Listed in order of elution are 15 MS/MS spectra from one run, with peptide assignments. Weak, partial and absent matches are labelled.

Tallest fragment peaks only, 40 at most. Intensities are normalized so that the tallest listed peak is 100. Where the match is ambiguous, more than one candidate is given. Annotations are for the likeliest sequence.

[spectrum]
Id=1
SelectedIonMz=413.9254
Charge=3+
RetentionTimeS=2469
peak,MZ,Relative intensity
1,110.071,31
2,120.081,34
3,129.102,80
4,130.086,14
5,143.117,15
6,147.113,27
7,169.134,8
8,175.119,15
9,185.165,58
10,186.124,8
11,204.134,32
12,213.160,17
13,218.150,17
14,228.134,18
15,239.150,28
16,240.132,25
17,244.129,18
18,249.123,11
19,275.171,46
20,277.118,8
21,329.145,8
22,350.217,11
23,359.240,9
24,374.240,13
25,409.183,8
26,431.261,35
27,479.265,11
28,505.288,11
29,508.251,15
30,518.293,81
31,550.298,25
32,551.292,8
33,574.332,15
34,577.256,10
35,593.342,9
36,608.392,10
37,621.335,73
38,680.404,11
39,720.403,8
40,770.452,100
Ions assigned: 175.119 = y1, 359.240 = y3, 574.332 = y5, 770.452 = y7, 213.160 = b2, 505.288 = y9-NH3²⁺, 275.171 = b5-NH3²⁺, 185.165 = a2
What it could be:
#1 IVQKPVSQAIR via the M+1 peak 99%
PTMs: none; Measured neutral mass: 1238.754 Da (M+1 peak)

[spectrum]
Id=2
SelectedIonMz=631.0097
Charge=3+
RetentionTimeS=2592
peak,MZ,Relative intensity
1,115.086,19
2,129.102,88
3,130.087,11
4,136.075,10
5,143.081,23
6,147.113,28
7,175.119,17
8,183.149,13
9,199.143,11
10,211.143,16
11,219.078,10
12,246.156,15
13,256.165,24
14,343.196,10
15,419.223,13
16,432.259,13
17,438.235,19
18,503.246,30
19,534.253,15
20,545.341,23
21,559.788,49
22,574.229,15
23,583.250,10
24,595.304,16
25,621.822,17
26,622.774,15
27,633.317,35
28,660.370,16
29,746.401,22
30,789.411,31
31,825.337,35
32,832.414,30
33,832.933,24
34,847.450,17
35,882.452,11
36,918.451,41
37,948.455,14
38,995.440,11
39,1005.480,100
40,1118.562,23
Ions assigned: 147.113 = y1, 419.223 = y5, 534.253 = y6, 633.317 = y7, 746.401 = y8, 847.450 = y9, 832.414 = y16²⁺, 129.102 = y1-H2O, 130.087 = y1-NH3, 211.143 = b2-NH3
What it could be:
#1 KVSISK[+57.0215]ENTTIVDGSGAK 35%
Measured neutral mass: 1890.007 Da

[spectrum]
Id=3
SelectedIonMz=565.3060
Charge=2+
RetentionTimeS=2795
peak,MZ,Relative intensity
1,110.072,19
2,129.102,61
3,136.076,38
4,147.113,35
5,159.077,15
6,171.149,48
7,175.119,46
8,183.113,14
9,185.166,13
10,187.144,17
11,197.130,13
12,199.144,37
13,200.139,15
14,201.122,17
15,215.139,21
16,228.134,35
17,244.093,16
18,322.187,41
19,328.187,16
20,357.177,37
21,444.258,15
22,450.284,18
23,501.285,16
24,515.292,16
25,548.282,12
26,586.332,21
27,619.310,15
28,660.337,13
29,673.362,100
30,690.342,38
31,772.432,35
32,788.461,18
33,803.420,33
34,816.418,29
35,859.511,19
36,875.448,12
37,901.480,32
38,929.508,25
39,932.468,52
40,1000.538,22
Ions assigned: 175.119 = y1, 444.258 = y4, 515.292 = y5, 586.332 = y6, 673.362 = y7, 772.432 = y8, 901.480 = y9, 228.134 = b2, 357.177 = b3, 200.139 = a2
What it could be:
#1 LNEVSAAAPTR via the M+1 peak 99%
PTMs: none; Measured neutral mass: 1128.597 Da (M+1 peak)

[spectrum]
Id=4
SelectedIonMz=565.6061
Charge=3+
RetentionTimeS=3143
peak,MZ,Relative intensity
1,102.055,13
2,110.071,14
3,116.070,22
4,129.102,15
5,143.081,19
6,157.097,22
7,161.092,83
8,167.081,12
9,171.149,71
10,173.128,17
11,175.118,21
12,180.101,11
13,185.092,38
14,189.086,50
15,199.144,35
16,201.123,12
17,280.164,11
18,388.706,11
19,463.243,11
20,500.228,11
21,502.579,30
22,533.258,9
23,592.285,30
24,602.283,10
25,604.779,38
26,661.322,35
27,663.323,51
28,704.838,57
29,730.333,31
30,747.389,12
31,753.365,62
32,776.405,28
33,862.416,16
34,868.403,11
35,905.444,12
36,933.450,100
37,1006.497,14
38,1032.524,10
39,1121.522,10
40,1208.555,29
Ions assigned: 175.118 = y1, 463.243 = y3, 592.285 = y4, 663.323 = y5, 776.405 = y6, 388.706 = y6²⁺, 905.444 = y7, 1006.497 = y8, 1121.522 = y9, 1208.555 = y10, 604.779 = y10²⁺, 661.322 = y11²⁺, 704.838 = y12²⁺, 753.365 = y13²⁺, 502.579 = y13³⁺, 189.086 = b2, 161.092 = a2, 157.097 = int. SP-CO, 167.081 = int. SP-H2O, 173.128 = int. SI-CO, 185.092 = int. SP, 201.123 = int. SI, 102.055 = imm. E
What it could be:
#1 TSPSISDTELAEC[+57.0215]KR via the M+1 peak 99%
PTMs: carbamidomethylation on C13; Measured neutral mass: 1693.796 Da (M+1 peak)

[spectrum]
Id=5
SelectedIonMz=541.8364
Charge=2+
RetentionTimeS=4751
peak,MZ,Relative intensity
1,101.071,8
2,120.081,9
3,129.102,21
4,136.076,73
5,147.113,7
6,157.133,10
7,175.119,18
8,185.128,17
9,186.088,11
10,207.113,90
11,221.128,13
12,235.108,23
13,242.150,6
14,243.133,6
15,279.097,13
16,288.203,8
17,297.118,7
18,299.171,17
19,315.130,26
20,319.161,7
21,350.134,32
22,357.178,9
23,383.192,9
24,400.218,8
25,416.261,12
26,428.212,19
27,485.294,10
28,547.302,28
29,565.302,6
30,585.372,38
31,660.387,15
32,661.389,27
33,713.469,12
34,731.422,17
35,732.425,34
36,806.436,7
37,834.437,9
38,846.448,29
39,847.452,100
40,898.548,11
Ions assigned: 175.119 = y1, 585.372 = y5, 713.469 = y6, 898.548 = y8, 485.294 = y9²⁺, 185.128 = b2, 242.150 = b3, 157.133 = a2, 101.071 = imm. Q
What it could be:
#1 IAGQKPVITR 90%
PTMs: none; Measured neutral mass: 1081.658 Da

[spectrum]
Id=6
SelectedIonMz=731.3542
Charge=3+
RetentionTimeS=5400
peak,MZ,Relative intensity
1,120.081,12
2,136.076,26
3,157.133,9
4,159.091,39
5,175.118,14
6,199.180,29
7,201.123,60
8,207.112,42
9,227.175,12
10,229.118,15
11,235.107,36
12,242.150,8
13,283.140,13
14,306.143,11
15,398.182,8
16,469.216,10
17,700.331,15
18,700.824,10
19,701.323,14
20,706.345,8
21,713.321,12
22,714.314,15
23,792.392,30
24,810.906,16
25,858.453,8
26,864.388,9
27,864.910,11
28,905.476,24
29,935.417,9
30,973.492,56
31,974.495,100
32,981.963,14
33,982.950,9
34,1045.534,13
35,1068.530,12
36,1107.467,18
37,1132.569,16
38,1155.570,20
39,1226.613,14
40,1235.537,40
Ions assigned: 175.118 = y1, 700.331 = y13²⁺, 864.910 = y16²⁺, 981.963 = y18²⁺, 229.118 = b2, 701.323 = b14²⁺, 201.123 = a2, 120.081 = imm. F, 136.076 = imm. Y
What it could be:
#1 DISFDTISGAGEHAAIMHYR via the M+1 peak 60%
Measured neutral mass: 2191.041 Da (M+1 peak)

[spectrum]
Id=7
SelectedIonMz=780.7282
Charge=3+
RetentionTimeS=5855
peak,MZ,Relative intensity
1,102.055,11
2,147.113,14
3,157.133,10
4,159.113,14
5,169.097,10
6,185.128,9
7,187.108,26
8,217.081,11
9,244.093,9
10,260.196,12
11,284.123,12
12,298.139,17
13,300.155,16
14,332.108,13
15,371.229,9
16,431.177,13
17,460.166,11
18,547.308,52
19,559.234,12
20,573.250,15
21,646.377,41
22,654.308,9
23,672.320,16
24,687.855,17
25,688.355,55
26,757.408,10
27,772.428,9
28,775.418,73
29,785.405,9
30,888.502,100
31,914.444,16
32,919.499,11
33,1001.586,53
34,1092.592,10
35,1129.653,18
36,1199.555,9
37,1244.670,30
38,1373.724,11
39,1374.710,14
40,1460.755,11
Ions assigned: 1199.555 = y10, 185.128 = b2, 300.155 = b3, 914.444 = b9, 1374.710 = b13, 157.133 = a2, 102.055 = imm. E
What it could be:
#1 LADVLESEGLIAYADNPQHQR via the M+1 peak 50%
#2 DGAGGQQVSATLHMRTGPSRWK 5%
Another sequence also explains some of the peaks.
Measured neutral mass: 2339.163 Da (M+1 peak)

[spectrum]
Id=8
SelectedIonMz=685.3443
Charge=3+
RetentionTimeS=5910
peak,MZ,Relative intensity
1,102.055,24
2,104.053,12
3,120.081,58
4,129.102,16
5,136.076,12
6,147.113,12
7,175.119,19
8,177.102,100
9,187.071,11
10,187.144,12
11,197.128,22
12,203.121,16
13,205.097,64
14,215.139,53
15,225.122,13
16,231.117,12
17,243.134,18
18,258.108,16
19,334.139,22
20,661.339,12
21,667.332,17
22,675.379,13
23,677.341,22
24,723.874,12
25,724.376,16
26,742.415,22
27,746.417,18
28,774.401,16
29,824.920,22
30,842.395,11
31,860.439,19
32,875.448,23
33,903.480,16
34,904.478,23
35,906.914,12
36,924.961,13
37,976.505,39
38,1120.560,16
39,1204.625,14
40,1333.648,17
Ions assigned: 175.119 = y1, 675.379 = y6, 746.417 = y7, 875.448 = y8, 976.505 = y9, 1204.625 = y11, 1333.648 = y12, 667.332 = y12²⁺, 723.874 = y13²⁺, 774.401 = y14²⁺, 824.920 = y15²⁺, 860.439 = y16²⁺, 924.961 = y17²⁺, 205.097 = b2, 334.139 = b3, 177.102 = a2, 187.071 = int. AD, 187.144 = int. TI-CO, 197.128 = int. TI-H2O, 215.139 = int. TI, 225.122 = int. IE-H2O, 243.134 = int. IE, 258.108 = int. AAD, 102.055 = imm. E, 120.081 = imm. F, 724.376 = y13²⁺ iso1
What it could be:
#1 GFEATTIEDITEAADVSKR via the M+1 peak 99%
PTMs: none; Measured neutral mass: 2053.011 Da (M+1 peak)

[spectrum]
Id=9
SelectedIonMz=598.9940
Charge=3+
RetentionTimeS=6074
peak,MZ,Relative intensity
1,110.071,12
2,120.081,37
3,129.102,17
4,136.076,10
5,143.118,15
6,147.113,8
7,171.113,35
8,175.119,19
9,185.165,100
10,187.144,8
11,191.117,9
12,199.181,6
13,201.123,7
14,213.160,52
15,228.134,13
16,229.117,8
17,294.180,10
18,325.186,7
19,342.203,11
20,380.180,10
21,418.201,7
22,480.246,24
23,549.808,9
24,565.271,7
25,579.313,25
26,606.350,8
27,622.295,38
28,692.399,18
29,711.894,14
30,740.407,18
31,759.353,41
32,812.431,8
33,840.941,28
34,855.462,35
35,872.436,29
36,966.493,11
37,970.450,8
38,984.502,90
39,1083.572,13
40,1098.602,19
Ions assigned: 175.119 = y1, 418.201 = y4, 565.271 = y5, 622.295 = y6, 759.353 = y7, 380.180 = y7²⁺, 872.436 = y8, 1098.602 = y10, 549.808 = y10²⁺, 606.350 = y11²⁺, 711.894 = y13²⁺, 740.407 = y14²⁺, 812.431 = y16²⁺, 840.941 = y17²⁺, 171.113 = b2, 228.134 = b3, 143.118 = a2, 325.186 = int. PNL, 110.071 = imm. H, 120.081 = imm. F
What it could be:
#1 LGGSGPNLLLLHGFGADR via the M+1 peak 99%
PTMs: none; Measured neutral mass: 1793.960 Da (M+1 peak)

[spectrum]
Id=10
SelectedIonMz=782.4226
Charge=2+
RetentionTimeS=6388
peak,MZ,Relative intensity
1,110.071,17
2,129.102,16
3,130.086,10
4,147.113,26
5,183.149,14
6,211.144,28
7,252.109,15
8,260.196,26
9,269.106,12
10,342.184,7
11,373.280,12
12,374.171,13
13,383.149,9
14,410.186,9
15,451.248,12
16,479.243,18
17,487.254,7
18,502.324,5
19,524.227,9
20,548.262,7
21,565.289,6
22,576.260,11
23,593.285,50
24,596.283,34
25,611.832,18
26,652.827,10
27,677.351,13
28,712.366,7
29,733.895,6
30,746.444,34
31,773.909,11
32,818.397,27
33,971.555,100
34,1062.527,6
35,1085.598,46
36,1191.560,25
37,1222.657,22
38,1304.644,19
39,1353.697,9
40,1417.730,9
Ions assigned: 147.113 = y1, 260.196 = y2, 373.280 = y3, 502.324 = y4, 746.444 = y6, 971.555 = y8, 1085.598 = y9, 1222.657 = y10, 611.832 = y10²⁺, 1353.697 = y11, 677.351 = y11²⁺, 733.895 = y12²⁺, 211.144 = b2, 342.184 = b3, 479.243 = b4, 593.285 = b5, 818.397 = b7, 1062.527 = b9, 1191.560 = b10, 596.283 = b10²⁺, 1304.644 = b11, 652.827 = b11²⁺, 1417.730 = b12, 129.102 = y1-H2O, 130.086 = y1-NH3, 576.260 = b5-NH3, 183.149 = a2, 451.248 = a4, 565.289 = a5, 773.909 = precursor-NH3²⁺, 252.109 = int. HN, 269.106 = int. MH, 374.171 = int. PFE, 383.149 = int. MHN, 487.254 = int. PFEI, 712.366 = int. PQPFEI, 110.071 = imm. H
What it could be:
#1 PLMHNPQPFEILK 99%
PTMs: none; Measured neutral mass: 1562.831 Da

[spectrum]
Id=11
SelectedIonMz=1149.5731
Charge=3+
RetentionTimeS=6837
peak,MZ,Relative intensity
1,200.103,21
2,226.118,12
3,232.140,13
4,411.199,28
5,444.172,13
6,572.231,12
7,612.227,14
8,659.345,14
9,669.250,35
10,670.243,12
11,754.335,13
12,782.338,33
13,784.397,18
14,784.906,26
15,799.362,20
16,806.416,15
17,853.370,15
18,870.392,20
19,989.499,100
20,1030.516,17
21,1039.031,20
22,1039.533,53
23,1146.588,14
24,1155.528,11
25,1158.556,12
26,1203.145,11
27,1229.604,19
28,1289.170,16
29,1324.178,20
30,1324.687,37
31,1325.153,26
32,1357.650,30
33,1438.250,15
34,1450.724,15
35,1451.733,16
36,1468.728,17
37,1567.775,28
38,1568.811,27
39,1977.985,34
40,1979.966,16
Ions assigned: 232.140 = y2, 659.345 = y6, 806.416 = y7, 1030.516 = y9, 1158.556 = y10, 1229.604 = y11, 1357.650 = y13, 784.397 = y15²⁺, 1977.985 = y19, 989.499 = y19²⁺, 1039.031 = y20²⁺, 1324.178 = y26²⁺, 200.103 = b2, 444.172 = b4, 572.231 = b5, 799.362 = b8, 870.392 = b9, 1155.528 = b12, 1468.728 = b15, 612.227 = b6-NH3, 669.250 = b7-NH3, 782.338 = b8-NH3, 853.370 = b9-NH3, 1450.724 = b15-H2O, 226.118 = int. PQ, 411.199 = int. PQAN, 784.906 = y15²⁺ iso1, 1039.533 = y20²⁺ iso1, 1324.687 = y26²⁺ iso1, 1451.733 = b15-H2O iso1
What it could be:
#1 QAEDQGGIAGDITIVPQANPIGAAQSHFGELQGR via the M+1 peak 55%
Measured neutral mass: 3445.697 Da (M+1 peak)

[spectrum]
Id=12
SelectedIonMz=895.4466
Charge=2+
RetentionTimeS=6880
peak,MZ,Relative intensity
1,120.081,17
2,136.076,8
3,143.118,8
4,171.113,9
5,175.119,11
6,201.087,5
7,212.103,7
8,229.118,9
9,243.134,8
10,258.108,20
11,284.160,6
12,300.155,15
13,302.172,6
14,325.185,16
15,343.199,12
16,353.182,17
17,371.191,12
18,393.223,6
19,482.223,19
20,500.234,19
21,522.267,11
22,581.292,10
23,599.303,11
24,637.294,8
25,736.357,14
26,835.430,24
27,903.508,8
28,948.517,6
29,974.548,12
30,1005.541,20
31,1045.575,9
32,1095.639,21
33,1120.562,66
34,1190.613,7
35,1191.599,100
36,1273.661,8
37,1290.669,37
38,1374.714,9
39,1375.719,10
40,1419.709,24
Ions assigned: 175.119 = y1, 393.223 = y3, 522.267 = y4, 637.294 = y5, 736.357 = y6, 835.430 = y7, 948.517 = y8, 1005.541 = y9, 1120.562 = y10, 1191.599 = y11, 1290.669 = y12, 1419.709 = y13, 201.087 = b2, 258.108 = b3, 371.191 = b4, 500.234 = b5, 599.303 = b6, 353.182 = b4-H2O, 482.223 = b5-H2O, 581.292 = b6-H2O, 343.199 = a4, 143.118 = int. GL-CO, 171.113 = int. GL, 229.118 = int. EV, 243.134 = int. LE, 300.155 = int. GLE, 120.081 = imm. F
What it could be:
#1 EAGLEVAN[+0.9840]GIVVDEFAR 99%
PTMs: deamidation on N8; Measured neutral mass: 1788.879 Da

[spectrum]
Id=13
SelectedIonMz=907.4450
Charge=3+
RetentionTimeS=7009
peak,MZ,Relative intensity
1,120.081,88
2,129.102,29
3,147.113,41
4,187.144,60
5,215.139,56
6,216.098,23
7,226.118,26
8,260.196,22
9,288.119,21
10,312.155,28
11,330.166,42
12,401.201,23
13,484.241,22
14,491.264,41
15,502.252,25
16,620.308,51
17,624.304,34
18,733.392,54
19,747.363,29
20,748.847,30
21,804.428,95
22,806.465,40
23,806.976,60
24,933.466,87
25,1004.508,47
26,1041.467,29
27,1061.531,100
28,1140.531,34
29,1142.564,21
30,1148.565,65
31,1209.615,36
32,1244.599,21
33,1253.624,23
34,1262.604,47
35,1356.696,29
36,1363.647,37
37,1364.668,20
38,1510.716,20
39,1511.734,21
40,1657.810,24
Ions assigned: 147.113 = y1, 260.196 = y2, 491.264 = y4, 620.308 = y5, 733.392 = y6, 804.428 = y7, 933.466 = y8, 1004.508 = y9, 1061.531 = y10, 1148.565 = y11, 1262.604 = y12, 1363.647 = y13, 1510.716 = y14, 215.139 = b2, 330.166 = b3, 401.201 = b4, 502.252 = b5, 1209.615 = b11, 1356.696 = b12, 129.102 = y1-H2O, 1244.599 = y12-H2O, 312.155 = b3-H2O, 484.241 = b5-H2O, 187.144 = a2, 216.098 = int. TN, 288.119 = int. TDA, 120.081 = imm. F
What it could be:
#1 LTDATFADKVFFTNSGAEALEC[+57.0215]AIK via the M+1 peak 99%
PTMs: carbamidomethylation on C22; Measured neutral mass: 2719.313 Da (M+1 peak)

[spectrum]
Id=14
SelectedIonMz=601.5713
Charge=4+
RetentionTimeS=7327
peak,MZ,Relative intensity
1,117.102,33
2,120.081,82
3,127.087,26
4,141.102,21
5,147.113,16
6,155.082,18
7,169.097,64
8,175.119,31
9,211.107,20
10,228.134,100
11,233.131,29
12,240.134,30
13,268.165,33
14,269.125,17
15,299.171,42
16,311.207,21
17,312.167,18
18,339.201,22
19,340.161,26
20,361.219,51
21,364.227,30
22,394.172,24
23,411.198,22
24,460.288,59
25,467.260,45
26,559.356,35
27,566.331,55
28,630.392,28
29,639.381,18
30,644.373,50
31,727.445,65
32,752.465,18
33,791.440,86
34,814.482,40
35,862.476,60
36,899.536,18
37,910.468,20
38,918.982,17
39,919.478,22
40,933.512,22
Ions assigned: 175.119 = y1, 361.219 = y3, 460.288 = y4, 559.356 = y5, 630.392 = y6, 727.445 = y7, 364.227 = y7²⁺, 814.482 = y8, 919.478 = y18²⁺, 228.134 = b2, 299.171 = b3, 467.260 = b5, 566.331 = b6, 910.468 = y18-H2O²⁺, 211.107 = b2-NH3, 141.102 = int. AP-CO, 169.097 = int. AP, 240.134 = int. APA, 268.165 = int. PAV, 339.201 = int. APAV, 120.081 = imm. F
What it could be:
#1 VQAPAVPSFANVVDAVSPAVVSVR, carrying an aluminium ion in place of three protons (+23.958 Da) at an undetermined site 40%
Measured neutral mass: 2402.256 Da

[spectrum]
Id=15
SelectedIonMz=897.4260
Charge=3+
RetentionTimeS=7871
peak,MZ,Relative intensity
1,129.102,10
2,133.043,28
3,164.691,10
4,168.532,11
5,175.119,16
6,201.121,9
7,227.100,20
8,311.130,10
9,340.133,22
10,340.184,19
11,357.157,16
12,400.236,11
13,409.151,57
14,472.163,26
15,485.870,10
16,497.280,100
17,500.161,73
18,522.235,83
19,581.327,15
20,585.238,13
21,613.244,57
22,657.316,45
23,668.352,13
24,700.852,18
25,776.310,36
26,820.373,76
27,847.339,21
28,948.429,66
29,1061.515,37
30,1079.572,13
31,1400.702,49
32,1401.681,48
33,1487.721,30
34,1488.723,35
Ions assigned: 175.119 = y1, 400.236 = y4, 497.280 = y5, 657.316 = y6, 820.373 = y7, 948.429 = y8, 1061.515 = y9, 1400.702 = y12, 700.852 = y12²⁺, 1487.721 = y13, 340.133 = b3, 500.161 = b4, 613.244 = b5, 776.310 = b6, 847.339 = b7, 472.163 = a4, 201.121 = int. SI, 227.100 = int. PE, 340.184 = int. PEL, 357.157 = int. PVC[+57.0215], 581.327 = int. PELLQ, 133.043 = imm. C(cam), 1488.723 = y13 iso1
What it could be:
#1 C[+39.9949]PVC[+57.0215]LYAGSIVSPELLQYC[+57.0215]PPGAR 70%
Measured neutral mass: 2689.256 Da

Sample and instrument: FASP (pure cultures, matrix 1) or S-Trap (matrices 2, 3) lysis and tryptic digestion, C18 desalting; peptides mixed at defined ratios; 1 µg on 75 cm C18 nanoLC, 140 min gradient, Orbitrap Exploris 480 DDA top15. The protease here was trypsin. The peptide ions were fragmented by HCD; the mass spectrometer was Orbitrap Exploris 480.